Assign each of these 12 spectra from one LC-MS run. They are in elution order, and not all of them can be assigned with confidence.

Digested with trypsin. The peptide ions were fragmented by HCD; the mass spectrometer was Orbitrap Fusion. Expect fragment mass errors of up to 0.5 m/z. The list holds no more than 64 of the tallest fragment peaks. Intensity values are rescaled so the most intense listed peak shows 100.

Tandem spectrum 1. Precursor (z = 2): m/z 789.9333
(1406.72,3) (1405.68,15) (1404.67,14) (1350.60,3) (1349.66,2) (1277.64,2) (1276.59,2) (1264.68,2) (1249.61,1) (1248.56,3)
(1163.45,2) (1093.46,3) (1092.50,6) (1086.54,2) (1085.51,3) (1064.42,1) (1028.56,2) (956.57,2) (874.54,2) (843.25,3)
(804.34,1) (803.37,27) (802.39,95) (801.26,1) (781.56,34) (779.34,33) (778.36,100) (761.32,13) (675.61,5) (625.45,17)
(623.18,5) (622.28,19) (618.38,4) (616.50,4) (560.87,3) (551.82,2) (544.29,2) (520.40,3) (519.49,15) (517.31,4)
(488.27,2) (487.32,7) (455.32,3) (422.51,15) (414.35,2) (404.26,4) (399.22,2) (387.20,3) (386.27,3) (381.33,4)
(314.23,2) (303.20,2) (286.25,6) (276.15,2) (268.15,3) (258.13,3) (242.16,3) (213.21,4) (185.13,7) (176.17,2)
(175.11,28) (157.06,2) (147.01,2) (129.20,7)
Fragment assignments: 175.11: y1 +R | 303.20: y2 +K | 487.32: y4 +AL | 616.50: y5 +E | 422.51: y7²⁺ +RA | 551.82: y10²⁺ +GSD | 213.21: b2 +LV | 314.23: b3 +T | 1092.50: b10 | 1276.59: b12 +AL | 1404.67: b13 +K | 157.06: y1-H2O | 399.22: y3-NH3 | 1028.56: y9-NH3 | 1085.51: y10-NH3 | 1349.66: y12-NH3 | 185.13: a2 | 488.27: y4 13C | 1093.46: b10 13C | 1405.68: b13 13C
Sequence: LVTYGSDRAEALKR
ID confidence: 0.99
Error: -0.3 ppm | Cleavages seen: 8 of 13 | Organism: Mus musculus | Stretches of unproven order: L1-V2, G5-D7, R8-A9, A11-L12

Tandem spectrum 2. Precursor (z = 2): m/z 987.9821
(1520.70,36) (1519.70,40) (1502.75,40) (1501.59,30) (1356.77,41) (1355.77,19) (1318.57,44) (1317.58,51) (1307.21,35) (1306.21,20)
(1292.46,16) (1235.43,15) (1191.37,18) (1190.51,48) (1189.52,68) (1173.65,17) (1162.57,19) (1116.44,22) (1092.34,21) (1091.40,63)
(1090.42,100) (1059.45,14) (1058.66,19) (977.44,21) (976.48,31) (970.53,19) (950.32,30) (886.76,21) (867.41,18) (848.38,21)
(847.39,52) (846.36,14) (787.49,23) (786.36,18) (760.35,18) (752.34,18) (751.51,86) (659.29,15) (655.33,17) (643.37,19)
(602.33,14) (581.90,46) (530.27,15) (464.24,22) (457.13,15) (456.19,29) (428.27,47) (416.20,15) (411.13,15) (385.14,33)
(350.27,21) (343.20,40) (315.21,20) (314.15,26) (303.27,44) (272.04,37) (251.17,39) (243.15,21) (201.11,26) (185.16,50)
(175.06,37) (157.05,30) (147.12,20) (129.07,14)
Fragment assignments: no assignments
Sequence: unassigned

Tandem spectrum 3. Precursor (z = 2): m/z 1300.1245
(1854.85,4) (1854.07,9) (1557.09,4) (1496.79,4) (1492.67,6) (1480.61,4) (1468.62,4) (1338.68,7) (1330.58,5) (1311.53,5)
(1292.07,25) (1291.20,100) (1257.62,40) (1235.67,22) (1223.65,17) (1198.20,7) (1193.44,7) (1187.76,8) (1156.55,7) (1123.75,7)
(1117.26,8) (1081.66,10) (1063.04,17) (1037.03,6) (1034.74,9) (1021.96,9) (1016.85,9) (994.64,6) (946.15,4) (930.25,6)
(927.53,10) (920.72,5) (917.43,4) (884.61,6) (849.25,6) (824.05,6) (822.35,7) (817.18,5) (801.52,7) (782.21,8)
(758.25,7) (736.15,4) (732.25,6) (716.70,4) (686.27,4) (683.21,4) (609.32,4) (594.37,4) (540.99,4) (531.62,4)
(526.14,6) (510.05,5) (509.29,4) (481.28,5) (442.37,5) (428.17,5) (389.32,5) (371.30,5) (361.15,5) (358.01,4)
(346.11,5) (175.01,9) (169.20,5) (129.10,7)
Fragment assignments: no assignments
Sequence: none found

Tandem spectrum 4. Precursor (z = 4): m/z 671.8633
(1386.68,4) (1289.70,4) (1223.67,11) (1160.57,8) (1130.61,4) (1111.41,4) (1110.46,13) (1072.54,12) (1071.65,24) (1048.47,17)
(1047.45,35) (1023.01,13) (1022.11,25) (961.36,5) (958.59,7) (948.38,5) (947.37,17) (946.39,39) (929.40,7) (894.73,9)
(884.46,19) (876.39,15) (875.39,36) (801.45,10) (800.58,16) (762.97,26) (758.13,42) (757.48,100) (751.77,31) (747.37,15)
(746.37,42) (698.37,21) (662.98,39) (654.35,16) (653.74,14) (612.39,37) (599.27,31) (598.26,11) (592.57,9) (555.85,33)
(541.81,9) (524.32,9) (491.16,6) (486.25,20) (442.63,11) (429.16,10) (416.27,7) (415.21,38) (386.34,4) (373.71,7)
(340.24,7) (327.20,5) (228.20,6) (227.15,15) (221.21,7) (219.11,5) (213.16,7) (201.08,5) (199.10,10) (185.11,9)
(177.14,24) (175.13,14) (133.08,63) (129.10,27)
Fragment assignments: no assignments
Sequence: unassigned

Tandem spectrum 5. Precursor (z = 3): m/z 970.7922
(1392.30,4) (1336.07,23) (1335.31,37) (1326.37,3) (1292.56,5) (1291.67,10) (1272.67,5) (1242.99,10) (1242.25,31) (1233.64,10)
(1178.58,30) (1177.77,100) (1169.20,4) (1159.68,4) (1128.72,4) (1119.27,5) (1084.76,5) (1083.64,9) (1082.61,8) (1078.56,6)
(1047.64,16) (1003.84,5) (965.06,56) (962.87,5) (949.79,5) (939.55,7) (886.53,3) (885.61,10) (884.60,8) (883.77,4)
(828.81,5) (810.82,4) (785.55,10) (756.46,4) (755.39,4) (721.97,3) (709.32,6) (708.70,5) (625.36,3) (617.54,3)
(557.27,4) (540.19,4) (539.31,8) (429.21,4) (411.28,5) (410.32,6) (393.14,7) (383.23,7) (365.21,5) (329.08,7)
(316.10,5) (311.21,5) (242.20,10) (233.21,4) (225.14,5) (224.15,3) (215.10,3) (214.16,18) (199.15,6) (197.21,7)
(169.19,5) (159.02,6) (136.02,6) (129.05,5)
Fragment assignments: 810.82: y15²⁺ | 1047.64: y19²⁺ | 1177.77: y21²⁺ +PY | 785.55: y21³⁺ | 1242.25: y22²⁺ +E | 1291.67: y23²⁺ +V | 1335.31: y24²⁺ +S | 242.20: b2 +QL | 329.08: b3 +S | 557.27: b5 +VE | 383.23: y3-NH3 | 884.60: y24-H2O³⁺ | 224.15: b2-H2O | 225.14: b2-NH3 | 311.21: b3-H2O | 410.32: b4-H2O | 539.31: b5-H2O | 214.16: a2 | 965.06: parent-H2O³⁺ | 136.02: Y immonium
Sequence: QLSVEPYSQEEAERAAGMGSYVQPQR
ID confidence: 0.90
Error: -2.3 ppm | Cleavages seen: 6 of 25 | Stretches of unproven order: Q1-L2, P6-Y7, S8-E11, A12-R26

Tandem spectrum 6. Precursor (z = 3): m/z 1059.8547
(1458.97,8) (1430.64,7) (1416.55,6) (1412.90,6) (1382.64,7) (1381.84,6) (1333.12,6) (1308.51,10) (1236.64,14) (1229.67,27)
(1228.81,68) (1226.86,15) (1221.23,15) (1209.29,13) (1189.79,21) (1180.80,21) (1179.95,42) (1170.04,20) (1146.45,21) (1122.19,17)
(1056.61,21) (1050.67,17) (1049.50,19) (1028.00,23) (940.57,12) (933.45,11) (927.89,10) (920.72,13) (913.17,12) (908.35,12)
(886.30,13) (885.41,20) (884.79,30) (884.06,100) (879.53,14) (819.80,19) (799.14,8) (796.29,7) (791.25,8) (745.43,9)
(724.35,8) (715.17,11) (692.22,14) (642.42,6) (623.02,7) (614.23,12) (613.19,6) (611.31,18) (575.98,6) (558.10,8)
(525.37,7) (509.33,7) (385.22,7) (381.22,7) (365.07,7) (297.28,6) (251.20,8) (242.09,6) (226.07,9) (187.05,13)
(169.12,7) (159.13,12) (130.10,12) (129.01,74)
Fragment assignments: no assignments
Sequence: no peptide assigned

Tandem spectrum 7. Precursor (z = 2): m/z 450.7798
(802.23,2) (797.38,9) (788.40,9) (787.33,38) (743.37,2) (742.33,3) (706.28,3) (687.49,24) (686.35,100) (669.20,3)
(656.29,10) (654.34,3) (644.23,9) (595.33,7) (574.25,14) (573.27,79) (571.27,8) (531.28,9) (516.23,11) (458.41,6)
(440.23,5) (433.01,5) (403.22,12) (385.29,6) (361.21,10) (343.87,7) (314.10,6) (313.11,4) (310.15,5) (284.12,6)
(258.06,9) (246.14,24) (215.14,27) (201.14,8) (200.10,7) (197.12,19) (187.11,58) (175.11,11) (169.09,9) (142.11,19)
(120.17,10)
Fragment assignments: 175.11: y1 +R | 458.41: y4 +LLG | 686.35: y6 +VE | 343.87: y6²⁺ | 787.33: y7 +T | 215.14: b2 +LT | 314.10: b3 +V | 440.23: y4-H2O | 385.29: y7-H2O²⁺ | 197.12: b2-H2O | 187.11: a2 | 687.49: y6 13C | 788.40: y7 13C
Sequence: LTVELLGR
ID confidence: 0.85
Could also be: something else (0.15)
Error: +1.1 ppm | Cleavages seen: 5 of 7 | Stretches of unproven order: L5-G7

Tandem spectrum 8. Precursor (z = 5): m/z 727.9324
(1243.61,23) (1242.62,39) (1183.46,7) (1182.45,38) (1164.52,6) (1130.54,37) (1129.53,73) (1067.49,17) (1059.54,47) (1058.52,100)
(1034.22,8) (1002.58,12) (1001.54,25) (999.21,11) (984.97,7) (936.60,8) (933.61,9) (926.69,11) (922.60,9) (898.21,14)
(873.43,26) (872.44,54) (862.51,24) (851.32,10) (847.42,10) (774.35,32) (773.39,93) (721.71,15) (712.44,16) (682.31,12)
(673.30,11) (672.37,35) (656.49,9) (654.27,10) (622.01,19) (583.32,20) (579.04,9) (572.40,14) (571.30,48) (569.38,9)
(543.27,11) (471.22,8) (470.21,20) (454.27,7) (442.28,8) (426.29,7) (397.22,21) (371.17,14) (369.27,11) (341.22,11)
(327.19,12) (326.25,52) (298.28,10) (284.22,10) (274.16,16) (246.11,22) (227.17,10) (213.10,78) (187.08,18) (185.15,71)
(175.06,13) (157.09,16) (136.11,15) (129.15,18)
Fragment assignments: no assignments
Sequence: no reliable match

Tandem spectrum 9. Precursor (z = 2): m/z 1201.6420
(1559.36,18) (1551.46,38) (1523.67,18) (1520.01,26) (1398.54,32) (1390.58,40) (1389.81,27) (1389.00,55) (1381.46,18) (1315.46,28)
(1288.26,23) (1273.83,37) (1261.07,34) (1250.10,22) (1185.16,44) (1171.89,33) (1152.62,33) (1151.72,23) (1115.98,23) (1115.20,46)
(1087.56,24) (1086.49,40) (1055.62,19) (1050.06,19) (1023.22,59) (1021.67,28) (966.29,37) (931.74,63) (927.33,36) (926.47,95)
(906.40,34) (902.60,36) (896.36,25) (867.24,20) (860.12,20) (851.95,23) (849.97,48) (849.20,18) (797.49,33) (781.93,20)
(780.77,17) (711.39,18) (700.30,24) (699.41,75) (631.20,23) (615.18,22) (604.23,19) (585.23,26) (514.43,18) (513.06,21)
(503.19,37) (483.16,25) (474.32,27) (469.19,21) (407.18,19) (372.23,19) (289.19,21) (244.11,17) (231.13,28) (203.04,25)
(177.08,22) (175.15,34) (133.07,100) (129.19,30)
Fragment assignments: no assignments
Sequence: unknown

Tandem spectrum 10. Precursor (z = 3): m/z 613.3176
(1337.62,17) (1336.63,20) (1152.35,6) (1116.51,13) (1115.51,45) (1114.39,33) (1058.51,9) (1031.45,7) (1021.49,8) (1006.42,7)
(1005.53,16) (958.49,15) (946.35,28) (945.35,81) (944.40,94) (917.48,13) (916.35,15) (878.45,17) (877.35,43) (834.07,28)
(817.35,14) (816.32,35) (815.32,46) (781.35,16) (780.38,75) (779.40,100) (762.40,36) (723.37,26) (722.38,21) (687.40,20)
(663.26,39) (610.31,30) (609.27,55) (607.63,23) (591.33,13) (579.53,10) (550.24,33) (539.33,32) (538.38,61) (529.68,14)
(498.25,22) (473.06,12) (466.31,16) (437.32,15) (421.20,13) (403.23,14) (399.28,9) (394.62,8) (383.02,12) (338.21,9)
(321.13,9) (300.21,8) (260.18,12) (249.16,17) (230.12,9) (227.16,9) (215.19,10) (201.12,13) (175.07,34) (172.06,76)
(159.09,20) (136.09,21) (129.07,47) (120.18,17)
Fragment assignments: 175.07: y1 +R | 421.20: y3 +FV | 550.24: y4 +E | 663.26: y5 +L | 762.40: y6 +V | 877.35: y7 +D | 1005.53: y8 +Q | 1336.63: y11 +PSF | 834.07: y14²⁺ +TTK | 172.06: b1 +[Acetyl]-E | 300.21: b5²⁺ | 403.23: y3-H2O | 815.32: b7-H2O | 529.68: b9-H2O²⁺ | 607.63: parent-H2O³⁺ | 878.45: y7 13C | 1006.42: y8 13C | 1337.62: y11 13C
Sequence: [Acetyl]-ETTKPSFQDVLEFVR
ID confidence: 0.99
Error: +2.8 ppm | Cleavages seen: 10 of 14 | Stretches of unproven order: T2-K4, S6-F7, F13-V14

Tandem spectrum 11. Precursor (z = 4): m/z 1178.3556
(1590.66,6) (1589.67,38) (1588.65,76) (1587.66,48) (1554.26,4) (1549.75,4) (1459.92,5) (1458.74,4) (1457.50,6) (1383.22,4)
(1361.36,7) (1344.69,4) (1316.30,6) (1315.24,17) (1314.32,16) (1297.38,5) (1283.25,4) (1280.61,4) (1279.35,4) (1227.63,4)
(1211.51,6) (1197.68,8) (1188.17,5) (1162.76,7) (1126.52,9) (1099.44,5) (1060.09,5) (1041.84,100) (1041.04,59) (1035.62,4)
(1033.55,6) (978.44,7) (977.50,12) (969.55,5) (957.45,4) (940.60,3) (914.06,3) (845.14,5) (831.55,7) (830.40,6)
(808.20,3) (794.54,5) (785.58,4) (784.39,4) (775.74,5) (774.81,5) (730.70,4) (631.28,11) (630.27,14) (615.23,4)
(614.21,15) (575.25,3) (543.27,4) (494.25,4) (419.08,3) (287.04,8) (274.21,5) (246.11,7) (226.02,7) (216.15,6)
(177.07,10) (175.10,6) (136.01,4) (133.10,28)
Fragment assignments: no assignments
Sequence: unidentified

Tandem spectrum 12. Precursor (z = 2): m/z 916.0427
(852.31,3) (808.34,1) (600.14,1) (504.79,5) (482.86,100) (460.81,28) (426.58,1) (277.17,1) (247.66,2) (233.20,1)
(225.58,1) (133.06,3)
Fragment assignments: no assignments
Sequence: unknown